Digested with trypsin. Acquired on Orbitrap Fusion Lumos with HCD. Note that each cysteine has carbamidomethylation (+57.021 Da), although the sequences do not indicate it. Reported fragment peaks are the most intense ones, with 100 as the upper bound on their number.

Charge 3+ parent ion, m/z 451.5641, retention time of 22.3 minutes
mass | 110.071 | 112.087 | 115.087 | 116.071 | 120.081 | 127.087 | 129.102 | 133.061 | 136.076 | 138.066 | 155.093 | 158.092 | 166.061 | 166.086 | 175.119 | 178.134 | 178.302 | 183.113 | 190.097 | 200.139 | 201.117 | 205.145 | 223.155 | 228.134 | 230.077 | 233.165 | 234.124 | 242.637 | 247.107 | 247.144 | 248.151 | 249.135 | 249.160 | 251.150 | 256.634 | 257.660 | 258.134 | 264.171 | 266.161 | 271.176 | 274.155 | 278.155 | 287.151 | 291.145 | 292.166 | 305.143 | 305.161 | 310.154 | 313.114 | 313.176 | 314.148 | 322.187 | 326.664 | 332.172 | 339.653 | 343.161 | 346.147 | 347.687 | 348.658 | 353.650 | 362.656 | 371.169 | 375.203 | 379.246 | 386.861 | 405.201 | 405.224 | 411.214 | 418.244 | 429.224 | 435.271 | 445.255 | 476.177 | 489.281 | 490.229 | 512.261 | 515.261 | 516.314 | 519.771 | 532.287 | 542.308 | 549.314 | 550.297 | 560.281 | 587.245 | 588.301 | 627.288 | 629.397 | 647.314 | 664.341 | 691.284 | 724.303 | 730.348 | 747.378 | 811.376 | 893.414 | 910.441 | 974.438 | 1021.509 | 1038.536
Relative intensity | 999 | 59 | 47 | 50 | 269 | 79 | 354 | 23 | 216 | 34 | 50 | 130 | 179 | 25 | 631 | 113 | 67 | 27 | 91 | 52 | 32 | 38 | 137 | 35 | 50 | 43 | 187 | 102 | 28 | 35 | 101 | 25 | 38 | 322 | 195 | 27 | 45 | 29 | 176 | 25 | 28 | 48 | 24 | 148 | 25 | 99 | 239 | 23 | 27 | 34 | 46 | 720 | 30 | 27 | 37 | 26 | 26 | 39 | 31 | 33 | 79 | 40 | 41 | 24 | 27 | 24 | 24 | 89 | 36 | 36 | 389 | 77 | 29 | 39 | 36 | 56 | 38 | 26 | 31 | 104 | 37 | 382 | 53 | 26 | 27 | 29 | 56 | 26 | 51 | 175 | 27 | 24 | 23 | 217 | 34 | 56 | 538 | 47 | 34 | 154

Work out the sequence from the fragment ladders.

With m/z 451.5641 and charge 3+, the precursor has a neutral mass of 1351.670 Da.

Series: y; read from: C-terminus; start: water plus a proton (19.018):
y1 175.119: +156.101 = R
y2 322.187: +147.068 = F
y3 435.271: +113.084 = L/I
y4 549.314: +114.043 = N
y5 664.341: +115.027 = D
y6 811.376: +147.035 = M(+15.99)
y7 974.438: +163.062 = Y
Beyond the last y ion, up to the whole peptide (MH+): 378.24 = unidentified residues

b series read N-terminus first; origin at a proton (1.007):
b2 251.150: +250.143 = tentatively H + L/I, order unknown
b3 379.246: +128.096 = K
b4 542.308: +163.062 = Y

Reading, N- to C-terminus: (250.143 Da)KYM[Oxidation]DNLFR (unresolved stretches are given as masses). Leu and Ile weigh the same, so both are written L.

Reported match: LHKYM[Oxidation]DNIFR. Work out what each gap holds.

The gap of 250.143 is LH, calculated 250.143.
The whole peptide comes to 1351.671 Da, against 1351.670 measured.

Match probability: 99%
Matched peaks: 110.071 = immonium H, 112.087 = immonium R-NH3, 120.081 = immonium F, 136.076 = immonium Y, 158.092 = y1-NH3, 175.119 = y1, 200.139 = internal-NI-CO, 223.155 = a2, 228.134 = internal-NI, 230.077 = internal-DN, 251.150 = b2, 264.171 = internal-KY-CO, 266.161 = internal-HK, 292.166 = internal-KY, 305.161 = y2-NH3, 322.187 = y2, 343.161 = internal-DNI, 375.203 = internal-NIF, 379.246 = b3, 418.244 = y3-NH3, 429.224 = internal-HKY, 435.271 = y3, 490.229 = internal-DNIF, 532.287 = y4-NH3, 542.308 = b4, 549.314 = y4, 647.314 = y5-NH3, 664.341 = y5, 747.378 = y6-CH4SO, 811.376 = y6, 910.441 = y7-CH4SO, 974.438 = y7, 1038.536 = y8-CH4SO